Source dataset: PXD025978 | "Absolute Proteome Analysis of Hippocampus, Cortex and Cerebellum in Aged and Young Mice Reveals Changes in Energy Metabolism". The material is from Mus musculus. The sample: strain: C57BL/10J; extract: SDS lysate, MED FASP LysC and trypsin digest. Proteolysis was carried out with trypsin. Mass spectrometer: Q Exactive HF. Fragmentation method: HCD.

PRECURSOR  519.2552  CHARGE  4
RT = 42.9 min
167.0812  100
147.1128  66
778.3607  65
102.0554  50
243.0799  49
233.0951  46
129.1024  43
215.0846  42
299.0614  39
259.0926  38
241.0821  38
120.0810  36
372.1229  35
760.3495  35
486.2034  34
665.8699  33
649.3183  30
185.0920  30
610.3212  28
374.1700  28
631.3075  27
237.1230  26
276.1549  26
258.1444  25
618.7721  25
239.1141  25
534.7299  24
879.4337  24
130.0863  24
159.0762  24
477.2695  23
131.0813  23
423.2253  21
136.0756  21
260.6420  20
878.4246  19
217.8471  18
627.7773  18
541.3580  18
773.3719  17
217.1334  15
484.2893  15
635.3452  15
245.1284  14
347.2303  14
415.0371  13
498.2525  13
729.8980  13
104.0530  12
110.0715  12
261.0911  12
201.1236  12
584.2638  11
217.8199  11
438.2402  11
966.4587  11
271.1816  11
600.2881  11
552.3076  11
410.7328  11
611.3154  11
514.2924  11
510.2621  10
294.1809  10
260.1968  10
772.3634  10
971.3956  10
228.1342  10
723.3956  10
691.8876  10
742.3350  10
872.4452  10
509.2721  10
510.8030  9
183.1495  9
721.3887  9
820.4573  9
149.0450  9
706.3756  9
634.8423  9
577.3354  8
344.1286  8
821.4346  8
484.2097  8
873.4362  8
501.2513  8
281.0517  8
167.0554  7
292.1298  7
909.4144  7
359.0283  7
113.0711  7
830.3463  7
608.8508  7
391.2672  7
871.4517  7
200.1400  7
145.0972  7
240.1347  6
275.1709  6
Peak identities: y1 at 147.11, y2 at 275.17, y4 at 509.27, y5 at 610.32, y7 at 820.46, y7^2 at 410.73, y10^2 at 552.31, b2 at 239.11, b9 at 971.40, b9^2 at 486.20, b10^2 at 534.73, b11^2 at 584.26, b12^2 at 627.78, y1-H2O at 129.10, y1-NH3 at 130.09, y2-NH3 at 258.14, y6-NH3 at 706.38, b12-H2O^2 at 618.77, Imm-E at 102.06, Imm-H at 110.07, Imm-Y at 136.08
Hits:
* THGCGRTEEPVSPLTAYQK (near certain, 99%)
Modifications: none
Calculated mass: 2072.9949 Da
Mass error: -1.6 ppm
Backbone bonds with an ion: 9 of 18
Protein: Ankyrin-3 (Ank3, G5E8K5)
Protein positions: 1872-1890
Taxon: Mus musculus
Measured neutral mass: 2072.992 Da
Stretches of unproven order: T1-H2, G3-E9, P13-L14, A16-Y17